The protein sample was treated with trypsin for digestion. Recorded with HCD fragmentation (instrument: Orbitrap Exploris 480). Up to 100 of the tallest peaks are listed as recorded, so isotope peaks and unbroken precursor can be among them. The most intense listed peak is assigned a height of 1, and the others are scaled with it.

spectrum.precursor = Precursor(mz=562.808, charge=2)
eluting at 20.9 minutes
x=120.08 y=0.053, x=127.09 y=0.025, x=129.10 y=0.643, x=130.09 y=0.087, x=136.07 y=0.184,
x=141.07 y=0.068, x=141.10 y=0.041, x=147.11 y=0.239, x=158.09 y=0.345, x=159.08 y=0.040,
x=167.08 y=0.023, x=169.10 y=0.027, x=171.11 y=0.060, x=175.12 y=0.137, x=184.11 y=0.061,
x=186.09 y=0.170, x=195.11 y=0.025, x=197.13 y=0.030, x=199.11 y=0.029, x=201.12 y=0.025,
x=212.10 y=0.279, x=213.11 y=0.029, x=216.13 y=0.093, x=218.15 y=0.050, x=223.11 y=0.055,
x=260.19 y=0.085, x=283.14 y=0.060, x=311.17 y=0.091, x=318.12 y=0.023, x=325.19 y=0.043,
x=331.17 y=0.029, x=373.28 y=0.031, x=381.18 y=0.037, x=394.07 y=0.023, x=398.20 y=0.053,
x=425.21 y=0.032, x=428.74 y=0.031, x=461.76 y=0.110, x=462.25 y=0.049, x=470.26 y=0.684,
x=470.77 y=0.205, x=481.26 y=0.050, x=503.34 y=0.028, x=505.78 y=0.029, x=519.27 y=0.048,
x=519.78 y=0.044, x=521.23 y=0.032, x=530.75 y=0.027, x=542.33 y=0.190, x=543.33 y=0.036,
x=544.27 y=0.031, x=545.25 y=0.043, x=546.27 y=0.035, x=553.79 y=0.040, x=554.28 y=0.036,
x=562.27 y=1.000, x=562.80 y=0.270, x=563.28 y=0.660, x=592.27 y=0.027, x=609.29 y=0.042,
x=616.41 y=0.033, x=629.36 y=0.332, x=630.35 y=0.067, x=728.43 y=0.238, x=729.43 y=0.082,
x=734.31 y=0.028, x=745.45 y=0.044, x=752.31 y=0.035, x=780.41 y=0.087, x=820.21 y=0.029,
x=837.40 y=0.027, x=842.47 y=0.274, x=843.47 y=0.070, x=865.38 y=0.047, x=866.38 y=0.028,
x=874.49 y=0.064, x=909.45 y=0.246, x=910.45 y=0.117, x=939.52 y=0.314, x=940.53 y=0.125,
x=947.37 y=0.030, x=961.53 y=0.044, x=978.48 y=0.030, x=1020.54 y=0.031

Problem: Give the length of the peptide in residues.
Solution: The peptide has 11 residues.

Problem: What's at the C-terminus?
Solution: Lysine, i.e. K.

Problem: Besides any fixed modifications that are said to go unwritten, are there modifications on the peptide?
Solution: No, none to report.

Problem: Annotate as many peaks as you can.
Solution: 147.11 (y1) | 218.15 (y2) | 542.33 (y5) | 629.36 (y6) | 728.43 (y7) | 842.47 (y8) | 939.52 (y9) | 470.26 (y9 2+) | 505.78 (y10 2+) | 186.09 (b2) | 283.14 (b3) | 129.10 (y1-H2O) | 130.09 (y1-NH3) | 201.12 (y2-NH3) | 461.76 (y9-NH3 2+) | 158.09 (a2) | 141.10 (AP-CO internal) | 169.10 (AP internal) | 184.11 (PN-CO internal) | 212.10 (PN internal) | 311.17 (PNV internal) | 398.20 (PNVS internal) | 609.29 (PNVSPN internal) | 213.11 (PN internal M+1) | 470.77 (y9 2+ M+1) | 543.33 (y5 M+1) | 729.43 (y7 M+1) | 843.47 (y8 M+1) | 940.53 (y9 M+1)

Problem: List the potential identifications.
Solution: NAPNVSPNLAK 0.99

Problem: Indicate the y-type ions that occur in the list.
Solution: y1, y2, y5, y6, y7, y8, y9 and y10.